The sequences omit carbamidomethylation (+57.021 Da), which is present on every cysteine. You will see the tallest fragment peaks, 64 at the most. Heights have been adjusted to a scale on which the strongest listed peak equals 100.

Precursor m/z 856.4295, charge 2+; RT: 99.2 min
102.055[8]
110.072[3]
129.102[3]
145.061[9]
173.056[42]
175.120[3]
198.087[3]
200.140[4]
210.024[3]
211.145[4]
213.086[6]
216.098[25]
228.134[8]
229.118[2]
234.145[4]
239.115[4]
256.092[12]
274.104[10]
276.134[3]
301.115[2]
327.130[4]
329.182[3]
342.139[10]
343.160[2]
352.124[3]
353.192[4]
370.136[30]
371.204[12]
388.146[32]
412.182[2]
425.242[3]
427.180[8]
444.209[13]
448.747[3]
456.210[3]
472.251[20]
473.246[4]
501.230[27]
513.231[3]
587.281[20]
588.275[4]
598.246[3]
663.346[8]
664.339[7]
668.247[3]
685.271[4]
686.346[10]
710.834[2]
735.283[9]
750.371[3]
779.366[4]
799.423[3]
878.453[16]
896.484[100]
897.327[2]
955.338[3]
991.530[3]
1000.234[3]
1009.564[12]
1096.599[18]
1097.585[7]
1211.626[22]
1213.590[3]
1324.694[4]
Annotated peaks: imm. E = 102.055, imm. H = 110.072, y1-H2O = 129.102, a1 = 145.061, b1 = 173.056, int TN-H2O = 198.087, int NL-CO = 200.140, int LP = 211.145, int TN = 216.098, int NL = 228.134, int LD = 229.118, y2 = 234.145, int TH = 239.115, b2-H2O = 256.092, b2 = 274.104, int TNL = 329.182, int NLD = 343.160, y3-H2O = 353.192, b3-H2O = 370.136, y3 = 371.204, b3 = 388.146, int PLVD = 425.242, int TNLD = 444.209, y8^2+ = 448.747, y4 = 472.251, b4 = 501.230, y5 = 587.281, b5-H2O = 598.246, int PLVDTH = 663.346, y6 = 686.346, y7 = 799.423, y8 = 896.484, y9 = 1009.564, y10 = 1096.599, y11 = 1211.626
Putative peptide: (+43.01)-ETNLDSLPLVDTHSK 0.90
Molecular formula: C72H118N20O28 | Calculated mass: 1710.8424 Da | Matched intensity: 79% | Cleavages seen: 13 of 14 | From protein: Vimentin (VIM, P08670) | Neutral mass: 1710.844 Da

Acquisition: The specimen is from Homo sapiens. Experimental condition: strain: U2OS; material: cells. Peptides were produced with trypsin as the protease. The mass spectrometer used for acquisition was Q Exactive.